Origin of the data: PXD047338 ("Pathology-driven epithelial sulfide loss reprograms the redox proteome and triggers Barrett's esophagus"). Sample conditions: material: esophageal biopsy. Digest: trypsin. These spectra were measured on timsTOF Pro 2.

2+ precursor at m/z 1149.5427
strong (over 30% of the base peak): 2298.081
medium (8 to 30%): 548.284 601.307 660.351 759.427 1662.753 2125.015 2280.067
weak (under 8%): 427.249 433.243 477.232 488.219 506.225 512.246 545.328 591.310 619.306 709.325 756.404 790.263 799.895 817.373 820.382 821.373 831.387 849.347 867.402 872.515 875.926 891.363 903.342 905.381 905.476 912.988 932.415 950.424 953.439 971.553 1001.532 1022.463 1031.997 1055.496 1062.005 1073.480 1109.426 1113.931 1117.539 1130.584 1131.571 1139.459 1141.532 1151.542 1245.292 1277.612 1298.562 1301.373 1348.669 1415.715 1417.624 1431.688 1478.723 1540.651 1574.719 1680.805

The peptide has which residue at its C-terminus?
K, lysine.

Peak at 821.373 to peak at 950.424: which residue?
Gap of 129.051 observed, consistent with residue mass 129.043 for glutamate (E).

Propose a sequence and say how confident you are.
1) ATFLDAW[Oxidation]EAM[Oxidation]EELVDEGLVK, 0.90

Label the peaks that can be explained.
y5 545.328, y6 660.351, y7 759.427, y8 872.515, y9 1001.532, y10 1130.584, y11 1277.612, y12 1348.669, y15²⁺ 875.926, b4 433.243, b6 619.306, b7 821.373, b8 950.424, y14-NH3 1662.753, y14-H2O²⁺ 831.387, y15-NH3²⁺ 867.402, b6-H2O 601.307, b8-H2O 932.415, a6 591.310, p-CH4SO²⁺ 1117.539, p 2298.081, TFLD internal 477.232

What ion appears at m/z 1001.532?
Peak at m/z 1001.532, assigned y9: the last 9 residues (ELVDEGLVK), charge 1+.

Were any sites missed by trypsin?
No.

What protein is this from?
Aldo-keto reductase family 1 member B10 (AKR1B10, O60218), residues 136 to 155.

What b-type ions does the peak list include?
b4, b6, b7 and b8.